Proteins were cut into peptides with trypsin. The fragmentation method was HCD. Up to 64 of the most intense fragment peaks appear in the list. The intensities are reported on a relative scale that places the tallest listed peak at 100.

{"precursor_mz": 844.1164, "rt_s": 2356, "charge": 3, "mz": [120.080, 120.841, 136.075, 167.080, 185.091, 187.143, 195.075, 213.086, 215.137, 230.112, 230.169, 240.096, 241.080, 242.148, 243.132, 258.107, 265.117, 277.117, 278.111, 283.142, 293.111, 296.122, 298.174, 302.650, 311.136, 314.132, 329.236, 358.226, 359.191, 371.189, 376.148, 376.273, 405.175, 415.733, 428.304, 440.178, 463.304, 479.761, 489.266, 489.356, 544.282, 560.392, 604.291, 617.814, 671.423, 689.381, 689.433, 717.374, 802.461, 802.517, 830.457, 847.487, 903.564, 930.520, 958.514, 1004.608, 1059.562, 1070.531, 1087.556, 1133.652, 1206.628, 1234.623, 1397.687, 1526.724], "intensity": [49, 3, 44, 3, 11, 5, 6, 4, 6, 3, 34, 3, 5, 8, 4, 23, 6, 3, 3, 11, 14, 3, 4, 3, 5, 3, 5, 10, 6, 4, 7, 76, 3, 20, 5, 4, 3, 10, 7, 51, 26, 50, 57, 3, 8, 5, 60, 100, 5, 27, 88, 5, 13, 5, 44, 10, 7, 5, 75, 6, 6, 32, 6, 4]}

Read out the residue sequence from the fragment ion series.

The precursor ion (m/z 844.1164, charge 3+) has a neutral mass of 2529.327 Da.

Here is the y series, read from the C-terminus and starting from water plus a proton (19.018):
y1 376.273: +357.255 = K(+229.16)
y2 489.356: +113.083 = L/I
y3 560.392: +71.036 = A
y4 689.433: +129.041 = E
y5 802.517: +113.084 = L/I
y6 903.564: +101.047 = T
y7 1004.608: +101.044 = T
y8 1133.652: +129.044 = E
From the last y ion to the whole peptide (MH+): 1396.68 = a gap that this step does not resolve

b series (read from the N-terminus; start 1.007, a proton):
b1 358.226: +357.219 = Q with the terminal +229.16
b2 489.266: +131.040 = M
b3 604.291: +115.025 = D
b4 717.374: +113.083 = L/I
b5 830.457: +113.083 = L/I
b6 958.514: +128.057 = Q
b7 1087.556: +129.042 = E
b8 1234.623: +147.067 = F
b9 1397.687: +163.064 = Y
b10 1526.724: +129.037 = E

The peptide (tmt)-QMDLLQEFYETTLEALK(tmt) is the match, with a theoretical mass of 2529.344 Da. The mass differences alone cannot distinguish L from I.

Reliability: near certain, 99%
Ion assignments:
376.273 → y1+
489.356 → y2+
560.392 → y3+
689.433 → y4+
802.517 → y5+
903.564 → y6+
1004.608 → y7+
1133.652 → y8+
358.226 → b1+
489.266 → b2+
604.291 → b3+
717.374 → b4+
830.457 → b5+
958.514 → b6+
1087.556 → b7+
1234.623 → b8+
1397.687 → b9+
1526.724 → b10+
671.423 → y4-H2O+
1070.531 → b7-NH3+
689.381 → a4+
802.461 → a5+
930.520 → a6+
1059.562 → a7+
1206.628 → a8+
187.143 → int. TL-CO
215.137 → int. TL
230.112 → int. QE-CO
240.096 → int. QE-H2O
242.148 → int. LQ
243.132 → int. LE
258.107 → int. QE
265.117 → int. YE-CO
277.117 → int. EF
283.142 → int. FY-CO
293.111 → int. YE
311.136 → int. FY
371.189 → int. LQE
405.175 → int. QEF
440.178 → int. EFY
120.080 → immonium F
136.075 → immonium Y
230.169 → cleaved tag